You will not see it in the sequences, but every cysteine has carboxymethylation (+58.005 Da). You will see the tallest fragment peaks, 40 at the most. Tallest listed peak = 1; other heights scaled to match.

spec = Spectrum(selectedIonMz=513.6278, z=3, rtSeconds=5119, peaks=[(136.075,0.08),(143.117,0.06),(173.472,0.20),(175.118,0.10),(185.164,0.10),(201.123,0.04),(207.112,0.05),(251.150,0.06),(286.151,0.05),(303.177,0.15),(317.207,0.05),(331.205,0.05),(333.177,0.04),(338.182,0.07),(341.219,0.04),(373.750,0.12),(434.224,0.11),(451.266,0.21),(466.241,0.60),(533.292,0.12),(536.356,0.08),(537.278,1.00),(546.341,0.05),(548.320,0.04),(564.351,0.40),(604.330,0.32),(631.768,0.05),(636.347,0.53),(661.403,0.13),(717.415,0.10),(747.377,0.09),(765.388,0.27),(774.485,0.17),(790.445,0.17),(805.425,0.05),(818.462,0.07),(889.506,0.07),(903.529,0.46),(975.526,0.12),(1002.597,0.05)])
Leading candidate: LSIHLPLEVAYQR (0.99)
Mass error: -0.1 ppm | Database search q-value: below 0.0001 | Neutral mass: 1537.862 Da | Stretches of unproven order: L1-S2, I3-H4
Peak assignments: immonium Y = 136.075; y1 = 175.118; b2 = 201.123; int(IH) = 251.150; y2-NH3 = 286.151; y2 = 303.177; b6 2+ = 331.205; int(SIH) = 338.182; b4 = 451.266; y3 = 466.241; a5 = 536.356; y4 = 537.278; b5-H2O = 546.341; b5 = 564.351; y10-H2O 2+ = 604.330; y5 = 636.347; b6 = 661.403; y6-H2O = 747.377; y6 = 765.388; b7 = 774.485; b8 = 903.529; y8 = 975.526; b9 = 1002.597
Probably mixed in: VIQYFATIAVTGEK [z=3] - y3 = 333.177; b3 = 341.219; y4 = 434.224; y5 = 533.292; y7 = 717.415; y8 = 818.462

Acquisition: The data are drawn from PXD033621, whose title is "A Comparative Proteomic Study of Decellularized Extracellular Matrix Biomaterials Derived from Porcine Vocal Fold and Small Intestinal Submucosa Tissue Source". Species: Sus scrofa. Sample details: material: vocal fold; treatment: decellularized. The peptides come from proteins digested with trypsin. Spectrometer: Orbitrap Fusion.